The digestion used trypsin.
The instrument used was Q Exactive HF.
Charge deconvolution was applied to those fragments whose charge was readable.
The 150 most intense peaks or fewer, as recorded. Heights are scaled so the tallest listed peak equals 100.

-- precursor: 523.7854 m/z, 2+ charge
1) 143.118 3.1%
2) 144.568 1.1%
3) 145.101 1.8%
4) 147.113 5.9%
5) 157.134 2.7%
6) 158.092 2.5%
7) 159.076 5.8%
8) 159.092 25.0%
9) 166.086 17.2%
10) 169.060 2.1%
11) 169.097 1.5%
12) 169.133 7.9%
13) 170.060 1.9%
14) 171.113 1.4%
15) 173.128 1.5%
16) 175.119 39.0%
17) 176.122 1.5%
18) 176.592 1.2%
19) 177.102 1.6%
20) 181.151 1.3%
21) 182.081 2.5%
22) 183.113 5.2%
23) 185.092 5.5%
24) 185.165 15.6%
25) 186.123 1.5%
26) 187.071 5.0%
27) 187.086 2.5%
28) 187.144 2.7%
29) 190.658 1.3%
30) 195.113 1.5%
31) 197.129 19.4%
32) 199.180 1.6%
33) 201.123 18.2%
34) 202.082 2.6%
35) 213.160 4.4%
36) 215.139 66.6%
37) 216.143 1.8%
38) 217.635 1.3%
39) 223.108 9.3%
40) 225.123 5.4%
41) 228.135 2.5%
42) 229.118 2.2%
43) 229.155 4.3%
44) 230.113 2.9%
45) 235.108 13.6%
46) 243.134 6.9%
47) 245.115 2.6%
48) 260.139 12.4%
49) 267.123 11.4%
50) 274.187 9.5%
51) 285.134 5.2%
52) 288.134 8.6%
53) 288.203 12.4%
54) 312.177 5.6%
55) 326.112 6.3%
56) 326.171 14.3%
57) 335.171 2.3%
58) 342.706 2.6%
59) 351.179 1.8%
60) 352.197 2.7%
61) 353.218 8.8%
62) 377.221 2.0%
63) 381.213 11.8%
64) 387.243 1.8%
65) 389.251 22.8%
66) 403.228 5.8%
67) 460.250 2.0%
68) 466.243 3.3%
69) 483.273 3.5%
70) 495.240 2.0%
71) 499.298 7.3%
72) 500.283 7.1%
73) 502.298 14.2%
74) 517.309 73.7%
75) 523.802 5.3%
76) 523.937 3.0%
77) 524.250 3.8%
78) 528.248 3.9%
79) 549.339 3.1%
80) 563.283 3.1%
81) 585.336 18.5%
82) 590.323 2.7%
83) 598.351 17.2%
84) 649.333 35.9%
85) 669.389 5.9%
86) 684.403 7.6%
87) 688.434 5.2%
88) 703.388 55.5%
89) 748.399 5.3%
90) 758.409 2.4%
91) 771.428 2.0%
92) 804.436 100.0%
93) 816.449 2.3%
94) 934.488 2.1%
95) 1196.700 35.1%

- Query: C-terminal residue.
  R, that is, arginine.

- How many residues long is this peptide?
  8 amino acid residues.

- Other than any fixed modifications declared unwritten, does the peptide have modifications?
  None to report.

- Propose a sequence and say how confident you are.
  EITWQTLR
How sure: near certain
Next best: -

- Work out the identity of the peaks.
  158.092	y1-NH3
159.092	imm(W)
175.119	y1
176.122	y1+i
215.139	a2
216.143	a2+i
225.123	b2-H2O
230.113	internal QT
243.134	b2
260.139	internal TW-CO
288.134	internal TW
288.203	y2
326.171	b3-H2O
352.197	y5²⁺
389.251	y3
499.298	y4-H2O
500.283	y4-NH3
517.309	y4
703.388	y5
804.436	y6